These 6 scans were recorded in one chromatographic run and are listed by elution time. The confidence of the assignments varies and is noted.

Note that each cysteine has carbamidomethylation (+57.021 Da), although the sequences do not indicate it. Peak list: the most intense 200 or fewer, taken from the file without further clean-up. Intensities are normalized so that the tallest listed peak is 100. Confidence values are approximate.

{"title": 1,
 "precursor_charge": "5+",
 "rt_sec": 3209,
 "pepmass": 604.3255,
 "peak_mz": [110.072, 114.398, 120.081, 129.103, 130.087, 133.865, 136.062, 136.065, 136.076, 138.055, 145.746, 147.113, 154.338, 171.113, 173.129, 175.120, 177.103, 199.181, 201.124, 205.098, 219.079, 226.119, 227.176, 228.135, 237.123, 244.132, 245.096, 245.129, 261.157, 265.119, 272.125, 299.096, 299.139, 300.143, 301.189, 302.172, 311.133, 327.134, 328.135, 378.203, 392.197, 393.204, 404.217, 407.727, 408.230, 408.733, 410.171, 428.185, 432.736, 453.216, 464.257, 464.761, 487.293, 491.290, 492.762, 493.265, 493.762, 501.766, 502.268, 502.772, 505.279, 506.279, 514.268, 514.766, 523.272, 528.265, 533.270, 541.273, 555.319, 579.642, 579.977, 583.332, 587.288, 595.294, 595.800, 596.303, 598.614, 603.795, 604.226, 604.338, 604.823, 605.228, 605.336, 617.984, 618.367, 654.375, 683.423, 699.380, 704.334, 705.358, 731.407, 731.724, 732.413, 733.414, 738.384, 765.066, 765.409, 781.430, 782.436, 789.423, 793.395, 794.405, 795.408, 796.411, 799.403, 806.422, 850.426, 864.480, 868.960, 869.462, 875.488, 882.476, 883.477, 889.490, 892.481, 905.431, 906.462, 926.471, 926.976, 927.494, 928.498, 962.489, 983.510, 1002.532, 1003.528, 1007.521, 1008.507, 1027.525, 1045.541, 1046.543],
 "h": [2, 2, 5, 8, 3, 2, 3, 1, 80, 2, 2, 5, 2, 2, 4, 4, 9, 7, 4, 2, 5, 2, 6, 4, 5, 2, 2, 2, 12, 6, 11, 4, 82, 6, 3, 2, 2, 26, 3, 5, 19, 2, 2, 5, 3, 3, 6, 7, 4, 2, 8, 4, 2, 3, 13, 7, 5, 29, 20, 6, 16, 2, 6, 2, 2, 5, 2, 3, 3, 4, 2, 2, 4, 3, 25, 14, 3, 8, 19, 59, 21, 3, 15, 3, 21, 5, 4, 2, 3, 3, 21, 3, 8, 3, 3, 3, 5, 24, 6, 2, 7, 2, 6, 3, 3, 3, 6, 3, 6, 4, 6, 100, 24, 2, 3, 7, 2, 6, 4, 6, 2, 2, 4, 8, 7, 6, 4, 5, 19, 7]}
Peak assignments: y1 175.120; y4 487.293; y6 683.423; y8 2+ 464.257; y15 2+ 868.960; y15 3+ 579.642; y16 2+ 926.471; y16 3+ 617.984; y21 3+ 765.066; b2 227.176; b5 555.319; b6 654.375; a2 199.181; Imm-H 110.072; y8 2+ 13C 464.761; y15 3+ 13C 579.977; y15 2+ 13C 869.462; y16 2+ 13C 926.976
Peptide candidates:
1. LLEAQVATGGIIDPTSHHHLPM[Oxidation]PVAIQR (90%)
Calculated mass: 3016.5917 Da
Bonds covered: 10 of 27
Protein: Epiplakin (EPPK1, P58107)
Position in protein: 1039-1066
Species: Homo sapiens
Measured neutral mass: 3016.591 Da
Order not shown by the fragments: E3-Q5, T8-I12, P14-L20, P21-M22, P23-V24, A25-Q27
Likely interfering peptide: YYTYLIMNK (2+), giving y1 147.113; y2 261.157; b2 327.134; y3 392.197; b3 428.185; y4 505.279; y5 618.367; b5 704.334; y6 781.430; y7 882.476; y8 1045.541

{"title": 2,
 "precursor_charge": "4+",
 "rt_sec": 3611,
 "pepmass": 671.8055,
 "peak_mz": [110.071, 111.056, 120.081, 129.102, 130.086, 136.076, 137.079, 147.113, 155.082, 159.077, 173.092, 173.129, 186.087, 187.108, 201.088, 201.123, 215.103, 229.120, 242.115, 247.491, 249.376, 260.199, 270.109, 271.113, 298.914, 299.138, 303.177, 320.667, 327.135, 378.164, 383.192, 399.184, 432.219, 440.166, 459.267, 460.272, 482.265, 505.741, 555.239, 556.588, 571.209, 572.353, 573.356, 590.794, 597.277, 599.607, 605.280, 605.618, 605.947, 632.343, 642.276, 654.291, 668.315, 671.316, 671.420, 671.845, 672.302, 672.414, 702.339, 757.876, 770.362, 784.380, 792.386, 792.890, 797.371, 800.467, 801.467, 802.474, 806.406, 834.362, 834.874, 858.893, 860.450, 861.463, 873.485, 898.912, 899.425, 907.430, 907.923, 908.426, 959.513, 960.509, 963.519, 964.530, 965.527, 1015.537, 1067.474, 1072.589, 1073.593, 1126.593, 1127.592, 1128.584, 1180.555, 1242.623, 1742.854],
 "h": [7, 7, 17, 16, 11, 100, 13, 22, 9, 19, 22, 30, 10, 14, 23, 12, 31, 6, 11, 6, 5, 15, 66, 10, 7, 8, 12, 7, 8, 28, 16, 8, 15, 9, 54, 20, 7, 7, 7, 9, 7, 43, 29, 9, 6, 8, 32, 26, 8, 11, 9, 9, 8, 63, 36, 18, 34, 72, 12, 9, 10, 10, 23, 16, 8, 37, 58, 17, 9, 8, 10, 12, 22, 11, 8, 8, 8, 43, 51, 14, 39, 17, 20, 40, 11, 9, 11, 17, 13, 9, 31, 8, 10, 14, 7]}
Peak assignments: y1 147.113; y7 907.430; y8 1067.474; y9 1180.555; y13 3+ 556.588; b5 555.239; b6 668.315; b7 797.371; b7 2+ 399.184; y1-H2O 129.102; y1-NH3 130.086; y11-H2O 2+ 702.339; Imm-H 110.071; Imm-Y 136.076; Imm-Y 13C 137.079; y7 13C 908.426
Peptide candidates:
1. M[Oxidation]VHNGIEYGDMQLICEAYHLM[Oxidation]K (90%)
Calculated mass: 2683.1903 Da
Bonds covered: 8 of 21
Protein: 6-phosphogluconate dehydrogenase, decarboxylating (PGD, P52209)
Position in protein: 185-206
Species: Homo sapiens
Measured neutral mass: 2683.193 Da
Order not shown by the fragments: M1-G5, Y8-G9, D10-L13, E16-M21
Likely interfering peptide: VDYYEVLGVQR (2+), giving b2 215.103; y2 303.177; b3 378.164; y4 459.267; y5 572.353; y6 671.420; y7 800.467; y9 1126.593

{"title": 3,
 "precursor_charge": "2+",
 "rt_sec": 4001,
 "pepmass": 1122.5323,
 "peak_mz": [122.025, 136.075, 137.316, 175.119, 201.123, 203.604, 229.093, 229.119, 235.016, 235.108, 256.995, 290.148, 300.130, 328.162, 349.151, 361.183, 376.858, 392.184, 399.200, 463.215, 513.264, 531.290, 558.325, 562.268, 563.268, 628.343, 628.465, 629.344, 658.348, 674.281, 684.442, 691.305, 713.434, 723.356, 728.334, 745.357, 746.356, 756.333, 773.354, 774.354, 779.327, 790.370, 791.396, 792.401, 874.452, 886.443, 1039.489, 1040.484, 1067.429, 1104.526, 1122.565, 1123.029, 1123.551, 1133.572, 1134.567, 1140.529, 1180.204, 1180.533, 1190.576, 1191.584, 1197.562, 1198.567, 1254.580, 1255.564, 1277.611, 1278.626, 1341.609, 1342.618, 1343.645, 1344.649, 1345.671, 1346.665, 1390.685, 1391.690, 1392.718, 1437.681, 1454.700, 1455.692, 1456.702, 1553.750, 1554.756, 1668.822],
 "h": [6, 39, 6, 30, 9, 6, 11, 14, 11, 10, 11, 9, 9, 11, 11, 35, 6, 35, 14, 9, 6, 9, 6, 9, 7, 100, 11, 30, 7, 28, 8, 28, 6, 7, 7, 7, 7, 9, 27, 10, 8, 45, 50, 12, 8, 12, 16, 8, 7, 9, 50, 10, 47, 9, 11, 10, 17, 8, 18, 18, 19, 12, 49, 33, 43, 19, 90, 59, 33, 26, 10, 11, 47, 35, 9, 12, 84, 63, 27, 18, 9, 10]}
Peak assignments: y1 175.119; y2 290.148; y3 361.183; y5 531.290; y6 628.343; y7 791.396; y9 1039.489; y10 1140.529; y11 1197.562; y12 1254.580; y13 1341.609; y14 1454.700; y15 1553.750; b2 229.119; b3 392.184; b4 463.215; b6 691.305; b7 790.370; b11 1104.526; y10-NH3 2+ 562.268; y11-NH3 1180.533; y12-CH4SO 1190.576; y13-CH4SO 1277.611; y14-NH3 1437.681; b6-NH3 674.281; b7-NH3 773.354; b8-NH3 886.443; a2 201.123; int. NN 229.093; int. YA 235.108; int. ANN 300.130; int. NNV 328.162; int. YAN 349.151; int. ANNV 399.200; Imm-Y 136.075; y6 13C 629.344; b7-NH3 13C 774.354; y7 13C 792.401; y9 13C 1040.484; y12-CH4SO 13C 1191.584; y11 13C 1198.567; y13 13C 1342.618; y14 13C 1455.692; y14 13C2 1456.702; y15 13C 1554.756
Peptide candidates:
1. DLYANNVLSGGTTM[Oxidation]YPGIADR (99%)
Calculated mass: 2243.0528 Da
Bonds covered: 16 of 20
Measured neutral mass: 2243.050 Da
Order not shown by the fragments: D1-L2, T13-M14, G17-I18

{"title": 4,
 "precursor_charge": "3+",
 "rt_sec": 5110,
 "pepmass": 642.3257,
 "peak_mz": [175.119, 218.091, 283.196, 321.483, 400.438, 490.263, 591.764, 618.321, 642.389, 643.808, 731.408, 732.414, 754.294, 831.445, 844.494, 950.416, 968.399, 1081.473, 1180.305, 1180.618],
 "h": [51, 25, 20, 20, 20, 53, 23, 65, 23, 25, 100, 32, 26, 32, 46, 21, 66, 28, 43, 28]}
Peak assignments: y1 175.119; y4 490.263; y5 618.321; y6 731.408; y7 844.494; b7 754.294; b9 968.399; b10 1081.473; y6 13C 732.414
Peptide candidates:
1. NPNDPDTVDIILQSLDR (90%)
Calculated mass: 1923.9538 Da
Bonds covered: 7 of 16
Protein: Hornerin (HRNR, Q86YZ3)
Position in protein: 47-63
Species: Homo sapiens
Measured neutral mass: 1923.955 Da
Order not shown by the fragments: N1-T7, V8-D9, S14-D16

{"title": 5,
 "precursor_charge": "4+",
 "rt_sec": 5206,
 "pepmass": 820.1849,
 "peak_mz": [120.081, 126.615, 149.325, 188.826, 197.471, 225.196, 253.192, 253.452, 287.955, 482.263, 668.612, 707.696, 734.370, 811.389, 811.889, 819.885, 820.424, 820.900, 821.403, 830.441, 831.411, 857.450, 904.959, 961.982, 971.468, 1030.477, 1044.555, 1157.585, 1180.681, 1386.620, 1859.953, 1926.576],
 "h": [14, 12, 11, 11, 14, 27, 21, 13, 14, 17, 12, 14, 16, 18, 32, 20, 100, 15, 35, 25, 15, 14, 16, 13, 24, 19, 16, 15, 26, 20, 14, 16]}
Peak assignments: y7 830.441; y9 1044.555; b13 2+ 734.370; b16 2+ 904.959; b17 2+ 961.982
Peptide candidates:
1. VPDESEVVVERDIILDNPTLTLEVLNEAR (60%)
Measured neutral mass: 3276.710 Da

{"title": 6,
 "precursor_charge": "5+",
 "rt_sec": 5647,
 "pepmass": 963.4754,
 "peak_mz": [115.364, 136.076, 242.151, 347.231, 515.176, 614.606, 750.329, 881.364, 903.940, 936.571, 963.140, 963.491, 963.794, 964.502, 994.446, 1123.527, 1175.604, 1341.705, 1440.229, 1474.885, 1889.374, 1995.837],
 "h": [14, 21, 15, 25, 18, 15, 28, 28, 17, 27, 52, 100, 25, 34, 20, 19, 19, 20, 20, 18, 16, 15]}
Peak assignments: y3 347.231; y8 936.571; y19 2+ 1175.604; b6 750.329; b7 881.364; b8 994.446; int. QL 242.151; Imm-Y 136.076
Peptide candidates:
1. YCGQLQMIQEQISNLEAQITDVRQEIECQNQEYSLLLSIK (60%)
Measured neutral mass: 4812.341 Da

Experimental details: Sample: Homo sapiens. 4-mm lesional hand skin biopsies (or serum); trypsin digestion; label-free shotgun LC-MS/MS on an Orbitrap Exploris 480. The sample: material: skin. Digestion enzyme: trypsin. Peptides were fragmented with HCD and the spectra were recorded on Orbitrap Exploris 480.